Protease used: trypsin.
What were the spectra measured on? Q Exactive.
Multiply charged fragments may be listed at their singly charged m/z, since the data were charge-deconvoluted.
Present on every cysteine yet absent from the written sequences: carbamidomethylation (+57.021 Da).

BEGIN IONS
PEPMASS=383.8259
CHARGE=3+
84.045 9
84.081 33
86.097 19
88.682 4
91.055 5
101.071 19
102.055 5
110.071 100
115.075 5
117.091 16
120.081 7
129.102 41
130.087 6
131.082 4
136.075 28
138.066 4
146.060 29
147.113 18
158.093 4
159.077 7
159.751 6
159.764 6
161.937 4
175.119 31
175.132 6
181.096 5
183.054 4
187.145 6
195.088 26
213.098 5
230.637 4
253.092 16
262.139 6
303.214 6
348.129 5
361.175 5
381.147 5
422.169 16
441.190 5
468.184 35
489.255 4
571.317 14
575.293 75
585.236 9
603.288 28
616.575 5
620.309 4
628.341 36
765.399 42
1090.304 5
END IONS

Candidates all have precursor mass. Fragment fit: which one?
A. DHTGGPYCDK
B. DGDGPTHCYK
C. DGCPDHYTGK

A (DHTGGPYCDK).

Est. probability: 99%
Assigned peaks: 147.113 -> y_1; 262.139 -> y_2; 422.169 -> y_3; 585.236 -> y_4; 253.092 -> b_2; 468.184 -> b_5; 129.102 -> y_1-H2O; 130.087 -> y_1-NH3; 84.081 -> K-NH3 immonium; 110.071 -> H immonium; 136.075 -> Y immonium